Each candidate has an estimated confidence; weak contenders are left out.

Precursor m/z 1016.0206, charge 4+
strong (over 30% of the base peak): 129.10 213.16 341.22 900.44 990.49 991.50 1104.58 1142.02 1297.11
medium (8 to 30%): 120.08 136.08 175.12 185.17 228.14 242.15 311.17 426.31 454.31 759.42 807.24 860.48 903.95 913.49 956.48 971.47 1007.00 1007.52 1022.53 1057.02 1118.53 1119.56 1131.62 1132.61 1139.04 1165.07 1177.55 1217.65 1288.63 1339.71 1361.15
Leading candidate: SKIEAALVEKNALFTGLYGQQPLDADAVFEEVMAHGAK (60%); alternatively other (40%)
Annotated peaks: {"129.10": "y1-H2O", "900.44": "y17++", "1118.53": "y10", "136.08": "imm. Y", "120.08": "imm. F", "971.47": "y9", "1288.63": "y12", "1131.62": "b21++", "1057.02": "y20++"}

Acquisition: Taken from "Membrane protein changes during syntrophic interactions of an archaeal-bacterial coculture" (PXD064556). Organisms in this study: Nitratidesulfovibrio vulgaris str. Hildenborough and Methanococcus maripaludis S2. Recorded for this sample: material: whole cells; medium: CCMA medium, anaerobic, 37 °C; time: stationary phase. Digested with trypsin. Acquired on Orbitrap Exploris 480 with HCD.